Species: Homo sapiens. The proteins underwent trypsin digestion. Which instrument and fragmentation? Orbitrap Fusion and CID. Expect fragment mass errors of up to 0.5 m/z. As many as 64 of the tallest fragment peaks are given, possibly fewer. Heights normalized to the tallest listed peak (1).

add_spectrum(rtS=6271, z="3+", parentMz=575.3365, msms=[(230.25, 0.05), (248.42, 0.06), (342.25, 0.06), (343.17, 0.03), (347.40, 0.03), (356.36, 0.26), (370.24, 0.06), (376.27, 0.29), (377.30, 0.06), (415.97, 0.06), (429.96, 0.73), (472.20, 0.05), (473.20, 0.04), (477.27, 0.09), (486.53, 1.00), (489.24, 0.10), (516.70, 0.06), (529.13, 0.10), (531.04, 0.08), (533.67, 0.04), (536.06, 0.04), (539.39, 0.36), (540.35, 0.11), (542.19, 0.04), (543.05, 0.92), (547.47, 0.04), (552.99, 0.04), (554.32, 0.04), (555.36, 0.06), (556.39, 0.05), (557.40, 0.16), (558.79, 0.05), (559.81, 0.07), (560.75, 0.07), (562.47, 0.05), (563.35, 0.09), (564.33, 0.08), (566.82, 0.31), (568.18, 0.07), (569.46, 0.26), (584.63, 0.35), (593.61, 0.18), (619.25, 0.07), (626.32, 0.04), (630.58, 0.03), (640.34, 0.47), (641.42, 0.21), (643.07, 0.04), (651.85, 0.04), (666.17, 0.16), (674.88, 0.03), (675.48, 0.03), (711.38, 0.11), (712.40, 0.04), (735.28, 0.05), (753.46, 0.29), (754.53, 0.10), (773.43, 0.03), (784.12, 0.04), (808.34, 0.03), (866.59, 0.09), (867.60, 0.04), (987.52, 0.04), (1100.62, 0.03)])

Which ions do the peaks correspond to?
356.36 b4^2
376.27 y1
429.96 b5^2
477.27 b6-H2O^2
486.53 b6^2
539.39 y2
540.35 y2 isotope
543.05 b7^2
566.82 y7-H2O^2
569.46 parent-H2O^3
593.61 b8^2
640.34 y3
641.42 y3 isotope
674.88 b9^2
711.38 b4
753.46 y4
754.53 y4 isotope
866.59 y5
867.60 y5 isotope

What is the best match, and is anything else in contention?
(+229.16)-AWSHFLLTYK(+229.16) - 99%

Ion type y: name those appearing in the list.
y1, y2, y3, y4 and y5.

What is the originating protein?
Midasin (MDN1, Q9NU22), residues 2146 to 2155.